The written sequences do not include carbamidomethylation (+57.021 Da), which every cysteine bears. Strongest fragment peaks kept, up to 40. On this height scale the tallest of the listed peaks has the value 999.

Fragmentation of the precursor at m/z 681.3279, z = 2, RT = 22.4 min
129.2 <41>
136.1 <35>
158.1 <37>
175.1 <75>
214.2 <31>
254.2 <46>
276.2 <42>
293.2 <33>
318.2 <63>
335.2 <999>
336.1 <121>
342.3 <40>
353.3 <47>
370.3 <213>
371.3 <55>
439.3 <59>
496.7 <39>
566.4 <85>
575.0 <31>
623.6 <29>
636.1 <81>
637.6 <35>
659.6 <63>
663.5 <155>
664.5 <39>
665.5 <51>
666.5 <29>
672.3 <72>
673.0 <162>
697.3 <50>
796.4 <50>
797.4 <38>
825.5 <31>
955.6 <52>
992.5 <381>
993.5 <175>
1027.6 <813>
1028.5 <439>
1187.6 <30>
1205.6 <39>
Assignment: VNRPVVCSDCR [firm, 99%]
Mods: only the fixed ones
Molecular formula: C53H92N20O18S2
Precursor error: +5.3 ppm
Intensity explained: 80%
Bonds covered: 7 of 10
From protein: Chaperone protein DNAJ, putative (Tb09.211.3680, Q38DE1)
Species: Trypanosoma brucei
Matched peaks:
158.1 y(1)-17
175.1 y(1)
214.2 b(2)
318.2 y(2)-17
335.2 y(2)
342.3 a(3)
353.3 b(3)-17
370.3 b(3)
371.3 b(3) 13C
439.3 a(4)
496.7 y(8)^2
566.4 b(5)
575.0 y(9)^2
637.6 a(6)
665.5 b(6)
666.5 b(6) 13C
672.3 prec-18^2
697.3 y(5)
796.4 y(6)
825.5 b(7)
992.5 y(8)
993.5 y(8) 13C
1027.6 b(9)
1028.5 b(9) 13C
1187.6 b(10)

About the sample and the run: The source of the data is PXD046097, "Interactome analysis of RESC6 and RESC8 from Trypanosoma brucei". Organism: Trypanosoma brucei. The sample: strain: procyclic form 29-13; material: mitochondrial extract; extract: streptavidin pulldown of biotinylated proteins; genotype: RESC6-TurboID, RESC14 RNAi. Protease: trypsin. MS2 spectra: HCD, acquired on Orbitrap Fusion Lumos. Fragment tolerance: 0.5 m/z.